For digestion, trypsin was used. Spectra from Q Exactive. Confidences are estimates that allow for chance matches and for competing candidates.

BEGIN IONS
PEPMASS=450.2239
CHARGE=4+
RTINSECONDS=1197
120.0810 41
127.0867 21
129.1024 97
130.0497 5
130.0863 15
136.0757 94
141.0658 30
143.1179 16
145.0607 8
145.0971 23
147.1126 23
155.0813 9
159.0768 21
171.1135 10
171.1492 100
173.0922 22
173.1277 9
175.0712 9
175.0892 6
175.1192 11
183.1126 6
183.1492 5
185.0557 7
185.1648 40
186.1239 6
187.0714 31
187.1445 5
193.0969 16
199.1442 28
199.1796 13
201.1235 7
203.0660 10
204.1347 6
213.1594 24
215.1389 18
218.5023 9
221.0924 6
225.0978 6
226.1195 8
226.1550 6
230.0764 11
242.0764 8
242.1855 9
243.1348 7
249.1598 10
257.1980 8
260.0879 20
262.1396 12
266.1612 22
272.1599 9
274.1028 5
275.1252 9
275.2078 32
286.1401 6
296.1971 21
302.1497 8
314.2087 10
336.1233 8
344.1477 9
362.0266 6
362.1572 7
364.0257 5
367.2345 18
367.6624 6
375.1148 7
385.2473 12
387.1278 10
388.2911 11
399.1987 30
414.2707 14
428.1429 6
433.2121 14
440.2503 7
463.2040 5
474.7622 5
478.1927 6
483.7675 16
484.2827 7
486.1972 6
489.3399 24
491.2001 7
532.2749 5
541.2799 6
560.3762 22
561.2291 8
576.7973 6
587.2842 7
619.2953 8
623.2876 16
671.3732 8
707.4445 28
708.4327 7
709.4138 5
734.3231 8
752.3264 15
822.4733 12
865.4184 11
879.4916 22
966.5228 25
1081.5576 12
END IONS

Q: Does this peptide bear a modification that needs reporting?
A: No reportable modification.

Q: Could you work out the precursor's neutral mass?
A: Using (m/z − 1.00728) × 4, the mass is 1796.866 Da.

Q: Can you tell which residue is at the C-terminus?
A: Aspartate (D).

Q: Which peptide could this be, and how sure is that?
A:
1) LVTAVNDGYLESHHKD - 0.99

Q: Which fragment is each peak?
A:
ion	m/z
y2+ +KD	262.1396
y3+ +H	399.1987
y5+ +SH	623.2876
y6+ +E	752.3264
y7+ +L	865.4184
y7++	433.2121
b2+ +LV	213.1594
b3+ +T	314.2087
b4+ +A	385.2473
y6-H2O+	734.3231
y6-H2O++	367.6624
b3-H2O+	296.1971
b4-H2O+	367.2345
a2+	185.1648
internal VTA	272.1599
internal SHH-H2O	344.1477
internal SHH	362.1572
internal ESHH	491.2001
Y immonium	136.0757

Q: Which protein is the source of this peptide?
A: 60S ribosomal protein L8 (AA0117_g6787, A0A177D7N9, Alternaria alternata), residues 218 to 233.

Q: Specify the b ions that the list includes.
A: b2, b3 and b4.

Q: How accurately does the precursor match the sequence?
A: By calculation the m/z is 450.2246, which means an error of -1.6 ppm.